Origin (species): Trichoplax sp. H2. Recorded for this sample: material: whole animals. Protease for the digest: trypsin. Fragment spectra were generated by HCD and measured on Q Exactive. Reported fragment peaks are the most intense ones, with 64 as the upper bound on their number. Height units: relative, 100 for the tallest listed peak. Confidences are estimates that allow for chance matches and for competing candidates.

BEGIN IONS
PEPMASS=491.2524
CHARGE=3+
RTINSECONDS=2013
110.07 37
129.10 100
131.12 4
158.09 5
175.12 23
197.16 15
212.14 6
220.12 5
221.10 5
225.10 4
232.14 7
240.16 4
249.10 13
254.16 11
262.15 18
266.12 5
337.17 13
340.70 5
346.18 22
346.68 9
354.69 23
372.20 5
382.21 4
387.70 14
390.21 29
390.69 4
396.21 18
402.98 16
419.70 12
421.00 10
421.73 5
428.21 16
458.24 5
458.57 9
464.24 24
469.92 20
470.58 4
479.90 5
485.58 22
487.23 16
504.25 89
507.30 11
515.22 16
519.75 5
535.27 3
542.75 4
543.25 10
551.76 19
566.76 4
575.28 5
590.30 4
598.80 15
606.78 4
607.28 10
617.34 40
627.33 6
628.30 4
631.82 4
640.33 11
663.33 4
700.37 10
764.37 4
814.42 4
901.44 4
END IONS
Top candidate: KIQHSNM[Oxidation]LNQSR (confident)
Elemental formula: C59H102N22O20S
Calculated mass: 1470.7361 Da
Mass error: -0.5 ppm
Explained intensity: 56%
Bond coverage: 8 of 11
Protein match: V-type proton ATPase subunit E (TRIADDRAFT_63784, B3RT30)
Location: 69-80
Fragment matches:
175.12	y1+
262.15	y2+
390.21	y3+
504.25	y4+
617.34	y5+
764.37	y6+
551.76	y9++
507.30	b4+
254.16	b4++
354.69	b6++
428.21	b7++
158.09	y1-NH3+
372.20	y3-H2O+
487.23	y4-NH3+
700.37	y6-CH4SO+
814.42	y7-CH4SO+
519.75	y9-CH4SO++
542.75	y9-H2O++
543.25	y9-NH3++
606.78	y10-H2O++
607.28	y10-NH3++
663.33	y11-H2O++
346.18	b6-NH3++
419.70	b7-NH3++
469.92	precursor-CH4SO+++
485.58	precursor-NH3+++
225.10	internal-HS
266.12	internal-QH
110.07	imm H